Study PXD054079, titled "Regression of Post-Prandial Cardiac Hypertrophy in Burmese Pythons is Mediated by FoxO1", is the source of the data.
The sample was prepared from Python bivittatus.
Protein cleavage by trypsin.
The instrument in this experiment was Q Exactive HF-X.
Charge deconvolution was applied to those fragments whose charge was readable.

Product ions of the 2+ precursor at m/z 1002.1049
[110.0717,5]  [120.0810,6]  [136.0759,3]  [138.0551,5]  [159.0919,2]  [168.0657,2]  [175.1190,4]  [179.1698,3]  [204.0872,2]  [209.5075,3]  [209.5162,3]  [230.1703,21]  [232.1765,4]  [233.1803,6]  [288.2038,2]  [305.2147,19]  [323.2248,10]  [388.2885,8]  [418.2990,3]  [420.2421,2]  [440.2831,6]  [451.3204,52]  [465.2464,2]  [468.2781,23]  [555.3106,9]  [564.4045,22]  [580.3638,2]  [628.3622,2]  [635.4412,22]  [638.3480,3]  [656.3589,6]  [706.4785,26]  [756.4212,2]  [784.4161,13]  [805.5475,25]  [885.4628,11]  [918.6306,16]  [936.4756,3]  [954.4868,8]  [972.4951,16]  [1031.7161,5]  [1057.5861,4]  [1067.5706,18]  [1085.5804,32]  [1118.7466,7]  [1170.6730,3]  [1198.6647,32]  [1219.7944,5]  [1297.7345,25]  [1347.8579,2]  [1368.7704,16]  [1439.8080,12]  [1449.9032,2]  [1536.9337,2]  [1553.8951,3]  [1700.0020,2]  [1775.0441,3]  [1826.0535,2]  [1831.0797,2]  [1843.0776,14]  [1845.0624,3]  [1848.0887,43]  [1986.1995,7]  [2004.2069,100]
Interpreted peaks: 451.3204 (y1 +K(tmtpro)) | 564.4045 (y2 +L) | 635.4412 (y3 +A) | 706.4785 (y4 +A) | 805.5475 (y5 +V) | 918.6306 (y6 +I) | 1031.7161 (y7 +L) | 1118.7466 (y8 +S) | 1219.7944 (y9 +T) | 1347.8579 (y10 +Q) | 468.2781 (b1 +(tmtpro)-Y) | 555.3106 (b2 +S) | 656.3589 (b3 +T) | 784.4161 (b4 +Q) | 885.4628 (b5 +T) | 972.4951 (b6 +S) | 1085.5804 (b7 +L) | 1198.6647 (b8 +I) | 1297.7345 (b9 +V) | 1368.7704 (b10 +A) | 1439.8080 (b11 +A) | 638.3480 (b3-H2O) | 954.4868 (b6-H2O) | 1067.5706 (b7-H2O) | 440.2831 (a1) | 628.3622 (a3) | 756.4212 (a4) | 1057.5861 (a7) | 1170.6730 (a8) | 136.0759 (imm(Y)) | 305.2147 (intact tag)
Proposed sequence: (tmtpro)-YSTQTSLIVAALK(tmtpro)
Est. probability: 0.99
Formula: C79[13C]14H157N17[15N]4O26; Monoisotopic mass: 2002.1960 Da; Explained intensity: 61%; Protein: Ryanodine receptor 2 (RYR2, A0A9F5IKN2); Position in protein: 3375-3387; Organism: Python bivittatus; Order taken from the database: none